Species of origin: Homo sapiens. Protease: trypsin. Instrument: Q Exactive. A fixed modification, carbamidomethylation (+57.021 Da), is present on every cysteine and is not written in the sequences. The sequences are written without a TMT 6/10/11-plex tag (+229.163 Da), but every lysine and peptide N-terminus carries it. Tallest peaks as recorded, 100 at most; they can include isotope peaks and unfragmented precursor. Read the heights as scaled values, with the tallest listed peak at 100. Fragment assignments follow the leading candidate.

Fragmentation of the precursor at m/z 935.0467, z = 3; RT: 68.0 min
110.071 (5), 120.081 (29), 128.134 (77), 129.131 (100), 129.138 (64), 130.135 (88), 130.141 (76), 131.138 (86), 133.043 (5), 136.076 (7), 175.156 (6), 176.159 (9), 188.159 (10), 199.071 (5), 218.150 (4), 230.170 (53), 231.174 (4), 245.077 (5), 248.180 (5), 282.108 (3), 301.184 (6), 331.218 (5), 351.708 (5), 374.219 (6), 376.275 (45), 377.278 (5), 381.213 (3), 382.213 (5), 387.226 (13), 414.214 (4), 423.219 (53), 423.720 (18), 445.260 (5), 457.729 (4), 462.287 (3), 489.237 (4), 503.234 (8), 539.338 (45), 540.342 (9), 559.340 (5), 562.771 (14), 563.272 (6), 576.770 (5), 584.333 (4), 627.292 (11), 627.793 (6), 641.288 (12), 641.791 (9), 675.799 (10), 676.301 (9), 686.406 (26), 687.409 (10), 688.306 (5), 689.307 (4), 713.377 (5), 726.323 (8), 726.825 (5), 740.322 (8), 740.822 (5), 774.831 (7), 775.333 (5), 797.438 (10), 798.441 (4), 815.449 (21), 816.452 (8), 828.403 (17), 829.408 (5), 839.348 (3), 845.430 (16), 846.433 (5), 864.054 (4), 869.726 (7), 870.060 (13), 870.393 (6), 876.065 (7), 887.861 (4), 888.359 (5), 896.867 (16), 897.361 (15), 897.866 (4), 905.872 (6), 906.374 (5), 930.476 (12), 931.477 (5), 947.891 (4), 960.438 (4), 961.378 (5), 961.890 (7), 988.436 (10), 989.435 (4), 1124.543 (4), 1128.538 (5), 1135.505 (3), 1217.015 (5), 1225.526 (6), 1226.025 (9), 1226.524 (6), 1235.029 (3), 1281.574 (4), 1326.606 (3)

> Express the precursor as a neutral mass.
The value is 2802.118 Da, the product of (m/z − 1.00728) and 3.

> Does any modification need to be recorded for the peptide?
Yep: phosphorylation on S9 and phosphorylation on S11.

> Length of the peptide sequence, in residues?
17 residues in total.

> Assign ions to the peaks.
120.081 -> imm F | 128.134 -> reporter ion | 129.131 -> reporter ion | 129.138 -> reporter ion | 130.135 -> reporter ion | 130.141 -> reporter ion | 131.138 -> reporter ion | 133.043 -> imm C(cam) | 136.076 -> imm Y | 230.170 -> cleaved tag | 231.174 -> cleaved tag isotope | 245.077 -> internal ED | 301.184 -> b3 2+ | 331.218 -> b1 | 376.275 -> y1 | 377.278 -> y1 isotope | 414.214 -> b5-H2O 2+ | 423.219 -> b5 2+ | 423.720 -> b5 2+ isotope | 445.260 -> b2 | 503.234 -> b6 2+ | 539.338 -> y2 | 540.342 -> y2 isotope | 576.770 -> b7 2+ | 584.333 -> b3-NH3 | 641.288 -> b8 2+ | 641.791 -> b8 2+ isotope | 675.799 -> b9-H3PO4 2+ | 676.301 -> b9-H3PO4 2+ isotope | 686.406 -> y3 | 687.409 -> y3 isotope | 713.377 -> b4-NH3 | 740.322 -> b10-H3PO4 2+ | 740.822 -> b10-H3PO4 2+ isotope | 797.438 -> y4-H2O | 798.441 -> y4-H2O isotope | 815.449 -> y4 | 816.452 -> y4 isotope | 828.403 -> b5-NH3 | 829.408 -> b5-NH3 isotope | 845.430 -> b5 | 846.433 -> b5 isotope | 930.476 -> y5 | 931.477 -> y5 isotope | 988.436 -> b6-NH3 | 989.435 -> b6-NH3 isotope | 1128.538 -> y7-H3PO4 | 1135.505 -> b7-NH3 | 1281.574 -> b8

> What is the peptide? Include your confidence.
* TNREDCFES(ph)ES(ph)EDEFYK	high

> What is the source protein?
G-protein coupled receptor-associated sorting protein 2 (GPRASP2, Q96D09), residues 320 to 336.

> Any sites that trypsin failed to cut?
1 missed, following R3.

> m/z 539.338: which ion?
The annotation at m/z 539.338 is y2, which stands for the last 2 residues (YK), charge 1+.

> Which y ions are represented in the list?
y1, y2, y3, y4 and y5.